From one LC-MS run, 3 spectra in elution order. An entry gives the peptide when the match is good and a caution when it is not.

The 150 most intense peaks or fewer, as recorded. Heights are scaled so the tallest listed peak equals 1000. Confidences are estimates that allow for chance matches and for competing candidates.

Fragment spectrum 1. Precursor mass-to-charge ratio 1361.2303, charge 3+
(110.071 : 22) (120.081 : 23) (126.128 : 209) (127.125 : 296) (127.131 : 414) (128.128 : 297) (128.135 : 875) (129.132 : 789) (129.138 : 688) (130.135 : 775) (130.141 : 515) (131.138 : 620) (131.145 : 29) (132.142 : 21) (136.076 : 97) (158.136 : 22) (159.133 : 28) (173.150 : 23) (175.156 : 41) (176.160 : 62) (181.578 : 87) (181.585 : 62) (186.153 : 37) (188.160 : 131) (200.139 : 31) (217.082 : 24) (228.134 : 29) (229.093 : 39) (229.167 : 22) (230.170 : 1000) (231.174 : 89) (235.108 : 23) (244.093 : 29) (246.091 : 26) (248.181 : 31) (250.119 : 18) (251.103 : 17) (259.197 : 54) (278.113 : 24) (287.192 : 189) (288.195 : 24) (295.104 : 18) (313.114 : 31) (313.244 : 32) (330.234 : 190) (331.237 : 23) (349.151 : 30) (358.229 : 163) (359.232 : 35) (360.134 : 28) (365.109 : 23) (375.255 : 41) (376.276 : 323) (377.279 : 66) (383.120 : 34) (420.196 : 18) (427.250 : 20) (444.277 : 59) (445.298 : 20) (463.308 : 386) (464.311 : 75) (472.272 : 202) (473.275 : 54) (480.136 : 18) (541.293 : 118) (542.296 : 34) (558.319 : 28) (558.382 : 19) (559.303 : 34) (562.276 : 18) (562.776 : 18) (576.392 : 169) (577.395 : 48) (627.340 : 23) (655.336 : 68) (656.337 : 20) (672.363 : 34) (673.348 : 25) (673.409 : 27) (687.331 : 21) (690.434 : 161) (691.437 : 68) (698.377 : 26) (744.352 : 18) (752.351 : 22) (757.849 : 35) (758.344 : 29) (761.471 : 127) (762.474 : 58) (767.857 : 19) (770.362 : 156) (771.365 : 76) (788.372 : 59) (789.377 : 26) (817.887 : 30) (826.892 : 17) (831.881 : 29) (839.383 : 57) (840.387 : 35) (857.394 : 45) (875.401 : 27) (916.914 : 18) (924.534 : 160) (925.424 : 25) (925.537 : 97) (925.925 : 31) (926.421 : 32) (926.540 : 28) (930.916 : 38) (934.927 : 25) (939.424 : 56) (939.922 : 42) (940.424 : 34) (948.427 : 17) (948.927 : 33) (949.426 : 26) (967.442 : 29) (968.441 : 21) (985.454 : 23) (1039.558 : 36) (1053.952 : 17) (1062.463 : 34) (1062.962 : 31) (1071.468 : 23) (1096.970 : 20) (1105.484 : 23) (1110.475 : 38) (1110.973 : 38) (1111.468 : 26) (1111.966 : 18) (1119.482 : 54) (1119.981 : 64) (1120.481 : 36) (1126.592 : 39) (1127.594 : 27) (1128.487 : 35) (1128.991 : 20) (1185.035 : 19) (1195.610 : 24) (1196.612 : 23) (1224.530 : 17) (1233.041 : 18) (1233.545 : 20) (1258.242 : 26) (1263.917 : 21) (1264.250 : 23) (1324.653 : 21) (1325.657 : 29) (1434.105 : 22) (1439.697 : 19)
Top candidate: (tmt)-GANSNDSQRNY(ph)NFS(ph)EMNNINES(ph)SDYANLSK(tmt) 35% or (tmt)-GANSNDS(ph)QRNY(ph)NFSEMNNINES(ph)SDYANLSK(tmt) 20% or (tmt)-GANSNDS(ph)QRNYNFS(ph)EMNNINES(ph)SDYANLSK(tmt) 10% or (tmt)-GANSNDS(ph)QRNY(ph)NFS(ph)EMNNINESSDYANLSK(tmt) 5%
Localization is not certain.
Explained peaks for the first candidate: 376.276: y1 | 463.308: y2 | 576.392: y3 | 690.434: y4 | 761.471: y5 | 924.534: y6 | 1039.558: y7 | 1126.592: y8 | 939.424: y14²⁺ | 287.192: b1 | 358.229: b2 | 472.272: b3 | 559.303: b4 | 673.348: b5 | 788.372: b6 | 875.401: b7 | 445.298: y2-H2O | 558.382: y3-H2O | 673.409: y4-NH3 | 1195.610: y9-H3PO4 | 1324.653: y10-H3PO4 | 930.916: y14-NH3²⁺ | 541.293: b4-H2O | 655.336: b5-H2O | 770.362: b6-H2O | 857.394: b7-H2O | 985.454: b8-H2O | 259.197: a1 | 330.234: a2 | 444.277: a3 | 200.139: internal NI-CO | 228.134: internal NI | 229.093: internal NN | 235.108: internal YA | 244.093: internal NE | 246.091: internal MN | 349.151: internal YAN | 360.134: internal MNN | 120.081: Imm-F | 136.076: Imm-Y | 230.170: intact tag | 126.128: reporter | 127.125: reporter | 127.131: reporter | 128.128: reporter | 128.135: reporter | 129.132: reporter | 129.138: reporter | 130.135: reporter | 130.141: reporter | 131.138: reporter | 131.145: reporter | 132.142: reporter M+1 | 231.174: intact tag M+1 | 288.195: b1 M+1 | 331.237: a2 M+1 | 359.232: b2 M+1 | 377.279: y1 M+1 | 464.311: y2 M+1 | 473.275: b3 M+1 | 542.296: b4-H2O M+1 | 577.395: y3 M+1 | 656.337: b5-H2O M+1 | 691.437: y4 M+1 | 762.474: y5 M+1 | 771.365: b6-H2O M+1 | 789.377: b6 M+1 | 925.537: y6 M+1 | 926.540: y6 M+2 | 939.922: y14²⁺ M+1 | 940.424: y14²⁺ M+2 | 1127.594: y8 M+1 | 1196.612: y9-H3PO4 M+1 | 1325.657: y10-H3PO4 M+1

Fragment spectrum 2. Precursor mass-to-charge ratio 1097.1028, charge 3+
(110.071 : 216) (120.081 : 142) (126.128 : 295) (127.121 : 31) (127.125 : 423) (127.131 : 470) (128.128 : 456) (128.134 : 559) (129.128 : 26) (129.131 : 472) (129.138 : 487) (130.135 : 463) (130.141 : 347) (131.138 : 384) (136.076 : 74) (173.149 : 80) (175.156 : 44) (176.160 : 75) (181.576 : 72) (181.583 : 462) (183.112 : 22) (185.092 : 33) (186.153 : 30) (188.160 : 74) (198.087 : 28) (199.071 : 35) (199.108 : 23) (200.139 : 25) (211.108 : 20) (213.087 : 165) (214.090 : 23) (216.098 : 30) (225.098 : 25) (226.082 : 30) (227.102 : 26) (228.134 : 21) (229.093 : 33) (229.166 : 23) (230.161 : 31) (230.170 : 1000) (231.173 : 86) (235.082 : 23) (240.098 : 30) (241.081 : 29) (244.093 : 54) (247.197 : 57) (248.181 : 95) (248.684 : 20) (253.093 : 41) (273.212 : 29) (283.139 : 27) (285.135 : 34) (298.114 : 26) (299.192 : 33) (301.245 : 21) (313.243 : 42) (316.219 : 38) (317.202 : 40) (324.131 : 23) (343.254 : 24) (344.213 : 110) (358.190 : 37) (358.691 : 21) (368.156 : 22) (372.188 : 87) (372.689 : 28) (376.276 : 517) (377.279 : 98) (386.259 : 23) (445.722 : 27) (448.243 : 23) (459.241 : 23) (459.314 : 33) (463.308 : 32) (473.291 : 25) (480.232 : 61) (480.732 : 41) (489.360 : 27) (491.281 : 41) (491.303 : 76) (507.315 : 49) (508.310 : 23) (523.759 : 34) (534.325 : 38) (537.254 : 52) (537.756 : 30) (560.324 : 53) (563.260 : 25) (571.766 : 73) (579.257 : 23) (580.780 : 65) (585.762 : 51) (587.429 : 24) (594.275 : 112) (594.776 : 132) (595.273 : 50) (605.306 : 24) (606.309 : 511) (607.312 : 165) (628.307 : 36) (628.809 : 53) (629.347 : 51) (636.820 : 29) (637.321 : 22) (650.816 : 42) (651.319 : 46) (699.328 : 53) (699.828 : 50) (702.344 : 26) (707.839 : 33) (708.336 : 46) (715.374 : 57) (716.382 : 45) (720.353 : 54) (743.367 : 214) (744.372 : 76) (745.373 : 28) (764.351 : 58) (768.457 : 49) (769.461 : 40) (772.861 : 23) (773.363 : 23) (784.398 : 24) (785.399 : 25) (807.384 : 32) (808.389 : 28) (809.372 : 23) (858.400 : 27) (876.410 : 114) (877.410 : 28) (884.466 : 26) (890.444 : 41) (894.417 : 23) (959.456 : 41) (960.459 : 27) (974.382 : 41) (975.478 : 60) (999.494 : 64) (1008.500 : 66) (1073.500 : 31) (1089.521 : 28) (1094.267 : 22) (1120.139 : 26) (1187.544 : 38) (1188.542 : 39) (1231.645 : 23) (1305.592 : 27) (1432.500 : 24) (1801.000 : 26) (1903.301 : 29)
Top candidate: (tmt)-NFDHFS(ph)NNLNEFTDNVS(ph)SC(cam)S(ph)DK(tmt) 80% or (tmt)-NFDHFS(ph)NNLNEFTDNVSS(ph)C(cam)S(ph)DK(tmt) 5% or (tmt)-NFDHFS(ph)NNLNEFT(ph)DNVSSC(cam)S(ph)DK(tmt) 5%
Localization is not certain.
Explained peaks for the first candidate: 376.276: y1 | 491.303: y2 | 344.213: b1 | 491.281: b2 | 606.309: b3 | 743.367: b4 | 372.188: b4²⁺ | 890.444: b5 | 445.722: b5²⁺ | 473.291: y2-H2O | 560.324: y3-H3PO4 | 720.353: y4-H3PO4 | 807.384: y5-H3PO4 | 974.382: y6-H3PO4 | 959.456: b6-H3PO4 | 480.232: b6-H3PO4²⁺ | 1073.500: b7-H3PO4 | 537.254: b7-H3PO4²⁺ | 1187.544: b8-H3PO4 | 594.275: b8-H3PO4²⁺ | 650.816: b9-H3PO4²⁺ | 707.839: b10-H3PO4²⁺ | 316.219: a1 | 715.374: a4 | 110.071: Imm-H | 120.081: Imm-F | 230.170: intact tag | 126.128: reporter | 127.121: reporter | 127.125: reporter | 127.131: reporter | 128.128: reporter | 128.134: reporter | 129.128: reporter | 129.131: reporter | 129.138: reporter | 130.135: reporter | 130.141: reporter | 131.138: reporter | 231.173: intact tag M+1 | 372.689: b4²⁺ M+1 | 377.279: y1 M+1 | 480.732: b6-H3PO4²⁺ M+1 | 537.756: b7-H3PO4²⁺ M+1 | 594.776: b8-H3PO4²⁺ M+1 | 595.273: b8-H3PO4²⁺ M+2 | 607.312: b3 M+1 | 651.319: b9-H3PO4²⁺ M+1 | 708.336: b10-H3PO4²⁺ M+1 | 716.382: a4 M+1 | 744.372: b4 M+1 | 745.373: b4 M+2 | 808.389: y5-H3PO4 M+1 | 960.459: b6-H3PO4 M+1 | 1188.542: b8-H3PO4 M+1

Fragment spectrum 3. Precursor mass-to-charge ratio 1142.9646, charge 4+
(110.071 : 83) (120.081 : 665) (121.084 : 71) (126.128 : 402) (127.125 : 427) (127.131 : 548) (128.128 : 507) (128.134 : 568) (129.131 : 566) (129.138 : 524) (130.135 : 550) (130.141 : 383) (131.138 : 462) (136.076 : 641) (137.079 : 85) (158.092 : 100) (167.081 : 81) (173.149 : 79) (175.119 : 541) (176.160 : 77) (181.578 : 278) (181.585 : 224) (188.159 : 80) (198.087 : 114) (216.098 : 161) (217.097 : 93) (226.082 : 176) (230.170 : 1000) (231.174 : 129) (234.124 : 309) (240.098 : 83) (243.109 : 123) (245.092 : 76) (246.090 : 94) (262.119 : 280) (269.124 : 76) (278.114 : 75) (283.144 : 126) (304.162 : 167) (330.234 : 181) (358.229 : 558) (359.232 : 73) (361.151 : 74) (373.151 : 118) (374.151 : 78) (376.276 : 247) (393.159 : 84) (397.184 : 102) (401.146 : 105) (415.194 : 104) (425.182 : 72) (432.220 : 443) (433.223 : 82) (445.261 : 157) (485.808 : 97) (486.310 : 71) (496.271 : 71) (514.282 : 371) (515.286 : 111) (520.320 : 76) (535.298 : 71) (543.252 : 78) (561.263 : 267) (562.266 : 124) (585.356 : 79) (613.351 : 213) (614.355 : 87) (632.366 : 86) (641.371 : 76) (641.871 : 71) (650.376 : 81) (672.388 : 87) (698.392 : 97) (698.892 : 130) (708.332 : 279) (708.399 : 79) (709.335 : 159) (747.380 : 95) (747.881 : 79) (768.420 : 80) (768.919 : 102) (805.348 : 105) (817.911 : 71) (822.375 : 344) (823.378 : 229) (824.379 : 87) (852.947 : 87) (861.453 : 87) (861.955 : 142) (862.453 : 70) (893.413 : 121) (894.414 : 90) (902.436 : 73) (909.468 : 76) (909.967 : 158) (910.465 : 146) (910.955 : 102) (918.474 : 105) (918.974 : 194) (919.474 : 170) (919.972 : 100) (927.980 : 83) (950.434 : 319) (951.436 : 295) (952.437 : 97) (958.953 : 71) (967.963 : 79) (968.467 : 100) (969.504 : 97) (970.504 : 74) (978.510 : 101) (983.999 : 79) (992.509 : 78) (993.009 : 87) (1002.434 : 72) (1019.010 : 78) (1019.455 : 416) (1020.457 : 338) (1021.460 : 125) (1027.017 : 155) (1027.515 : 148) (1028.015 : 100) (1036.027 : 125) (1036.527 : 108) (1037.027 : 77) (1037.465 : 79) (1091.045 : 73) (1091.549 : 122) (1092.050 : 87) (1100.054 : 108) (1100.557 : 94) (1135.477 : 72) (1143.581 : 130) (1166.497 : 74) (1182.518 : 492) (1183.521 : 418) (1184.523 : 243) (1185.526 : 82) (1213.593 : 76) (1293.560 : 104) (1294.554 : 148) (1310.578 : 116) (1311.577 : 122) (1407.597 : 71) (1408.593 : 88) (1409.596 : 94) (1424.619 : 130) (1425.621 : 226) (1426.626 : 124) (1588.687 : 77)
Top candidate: (tmt)-QSS(ph)VK(tmt)S(ph)QNNAS(ph)GENFSQMNFYNQYS(ph)GANFEQER 25% or (tmt)-QSS(ph)VK(tmt)S(ph)QNNASGENFS(ph)QMNFYNQYS(ph)GANFEQER 20% or (tmt)-QSS(ph)VK(tmt)SQNNAS(ph)GENFS(ph)QMNFYNQYS(ph)GANFEQER 20% or (tmt)-QSS(ph)VK(tmt)S(ph)QNNASGENFSQMNFY(ph)NQYS(ph)GANFEQER 10%
Localization is not certain.
Explained peaks for the first candidate: 175.119: y1 | 304.162: y2 | 432.220: y3 | 561.263: y4 | 708.332: y5 | 822.375: y6 | 893.413: y7 | 950.434: y8 | 358.229: b1 | 445.261: b2 | 158.092: y1-NH3 | 415.194: y3-NH3 | 543.252: y4-H2O | 805.348: y6-NH3 | 1019.455: y9-H3PO4 | 1182.518: y10-H3PO4 | 1310.578: y11-H3PO4 | 1424.619: y12-H3PO4 | 514.282: b3-H3PO4 | 613.351: b4-H3PO4 | 485.808: b5-H3PO4²⁺ | 747.380: b9-H3PO4²⁺ | 330.234: a1 | 198.087: internal SQ-H2O | 216.098: internal SQ | 234.124: internal NF-CO | 243.109: internal QN | 246.090: internal MN | 262.119: internal NF | 278.114: internal YN | 374.151: internal QMN | 393.159: internal MNF | 425.182: internal NFY | 120.081: Imm-F | 136.076: Imm-Y | 230.170: intact tag | 126.128: reporter | 127.125: reporter | 127.131: reporter | 128.128: reporter | 128.134: reporter | 129.131: reporter | 129.138: reporter | 130.135: reporter | 130.141: reporter | 131.138: reporter | 121.084: Imm-F M+1 | 137.079: Imm-Y M+1 | 231.174: intact tag M+1 | 359.232: b1 M+1 | 433.223: y3 M+1 | 486.310: b5-H3PO4²⁺ M+1 | 515.286: b3-H3PO4 M+1 | 562.266: y4 M+1 | 614.355: b4-H3PO4 M+1 | 709.335: y5 M+1 | 747.881: b9-H3PO4²⁺ M+1 | 823.378: y6 M+1 | 824.379: y6 M+2 | 894.414: y7 M+1 | 951.436: y8 M+1 | 952.437: y8 M+2 | 1020.457: y9-H3PO4 M+1 | 1021.460: y9-H3PO4 M+2 | 1183.521: y10-H3PO4 M+1 | 1184.523: y10-H3PO4 M+2 | 1185.526: y10-H3PO4 M+3 | 1311.577: y11-H3PO4 M+1 | 1425.621: y12-H3PO4 M+1 | 1426.626: y12-H3PO4 M+2

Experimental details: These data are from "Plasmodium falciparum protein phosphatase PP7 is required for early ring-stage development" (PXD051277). Organism of origin: Plasmodium falciparum 3D7. Conditions of this sample: strain: 3D7 DiCre PP7-HA:loxP; material: schizonts (saponin-lysed parasite pellet); medium: RPMI 1640 with Albumax II in human erythrocytes; extract: SMOAC phosphopeptide enrichment, basic reversed-phase fractionation; tmt channels: vehicle (DMSO) vs rapamycin-induced PP7 disruption, 5 each; fraction: fraction 4. Protein digestion was performed with trypsin. Instrument: Orbitrap Eclipse; fragmentation: HCD.